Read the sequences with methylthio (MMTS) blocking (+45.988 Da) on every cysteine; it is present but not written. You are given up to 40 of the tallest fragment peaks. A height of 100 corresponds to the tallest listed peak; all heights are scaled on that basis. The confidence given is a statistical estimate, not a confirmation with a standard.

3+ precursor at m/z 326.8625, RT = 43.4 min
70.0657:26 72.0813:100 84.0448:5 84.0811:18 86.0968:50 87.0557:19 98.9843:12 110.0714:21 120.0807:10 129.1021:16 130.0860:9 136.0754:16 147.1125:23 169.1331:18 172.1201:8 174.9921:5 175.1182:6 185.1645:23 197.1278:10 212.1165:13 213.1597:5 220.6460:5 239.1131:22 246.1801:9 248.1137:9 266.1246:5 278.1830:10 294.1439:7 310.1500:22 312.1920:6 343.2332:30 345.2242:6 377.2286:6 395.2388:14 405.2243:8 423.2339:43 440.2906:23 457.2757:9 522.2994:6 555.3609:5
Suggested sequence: HTAIVNPVK (0.99)
PTMs: none | Calculated monoisotopic mass: 977.5658 Da | Mass error: -0.1 ppm | Bonds covered: 7 of 8 | Source protein: Glutamate--tRNA ligase, cytoplasmic (GUS1, P46655) | Taxon: Saccharomyces cerevisiae | Measured neutral mass: 977.566 Da
What each peak is:
70.0657 26 immonium P
72.0813 100 immonium V
84.0448 5 ?
84.0811 18 immonium K-NH3
86.0968 50 immonium L/I
87.0557 19 immonium N
98.9843 12 ?
110.0714 21 immonium H
120.0807 10 ?
129.1021 16 y1-H2O
130.0860 9 y1-NH3
136.0754 16 ?
147.1125 23 y1
169.1331 18 int(PV-CO)
172.1201 8 y3^2
174.9921 5 ?
175.1182 6 ?
185.1645 23 int(IV-CO)
197.1278 10 int(PV)
212.1165 13 ?
213.1597 5 int(IV)
220.6460 5 ?
239.1131 22 b2
246.1801 9 y2
248.1137 9 ?
266.1246 5 ?
278.1830 10 ?
294.1439 7 ?
310.1500 22 b3
312.1920 6 ?
343.2332 30 y3
345.2242 6 ?
377.2286 6 ?
395.2388 14 a4
405.2243 8 b4-H2O
423.2339 43 b4
440.2906 23 ?
457.2757 9 y4
522.2994 6 b5
555.3609 5 ?

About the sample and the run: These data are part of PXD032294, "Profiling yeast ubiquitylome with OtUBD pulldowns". Sample from Saccharomyces cerevisiae. Experimental condition: material: whole cell lysate, affinity pulldown eluate; medium: YPD; time: mid-exponential phase. Protein digestion was performed with trypsin. Recorded on Q Exactive.